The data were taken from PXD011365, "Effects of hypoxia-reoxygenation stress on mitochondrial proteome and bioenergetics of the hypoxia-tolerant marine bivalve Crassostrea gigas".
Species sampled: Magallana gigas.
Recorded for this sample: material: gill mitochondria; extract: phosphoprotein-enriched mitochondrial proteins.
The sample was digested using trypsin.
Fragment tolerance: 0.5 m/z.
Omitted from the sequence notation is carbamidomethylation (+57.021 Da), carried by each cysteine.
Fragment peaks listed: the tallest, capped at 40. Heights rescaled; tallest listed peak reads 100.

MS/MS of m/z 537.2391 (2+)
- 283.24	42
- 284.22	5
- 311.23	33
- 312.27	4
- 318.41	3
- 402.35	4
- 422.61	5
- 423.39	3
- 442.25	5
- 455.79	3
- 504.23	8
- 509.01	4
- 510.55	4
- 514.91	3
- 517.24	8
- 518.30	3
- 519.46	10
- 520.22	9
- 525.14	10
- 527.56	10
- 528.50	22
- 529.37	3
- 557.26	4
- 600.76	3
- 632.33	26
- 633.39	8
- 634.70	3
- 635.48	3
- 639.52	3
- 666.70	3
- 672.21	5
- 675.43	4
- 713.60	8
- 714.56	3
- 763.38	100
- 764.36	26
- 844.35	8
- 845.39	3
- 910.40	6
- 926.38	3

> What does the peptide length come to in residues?
Number of residues: 8.

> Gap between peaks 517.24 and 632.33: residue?
Delta = 115.09; match: aspartate (D) (residue mass 115.03).

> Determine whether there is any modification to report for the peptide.
No modification to report.

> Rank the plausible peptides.
YFMDDLNR
Certainty: 0.99
Next best: none close

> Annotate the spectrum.
402.35 [y3], 517.24 [y4], 632.33 [y5], 763.38 [y6], 910.40 [y7], 455.79 [y7^2], 311.23 [b2], 442.25 [b3], 557.26 [b4], 672.21 [b5], 283.24 [a2], 528.50 [prec-18^2], 518.30 [y4+i], 633.39 [y5+i], 764.36 [y6+i]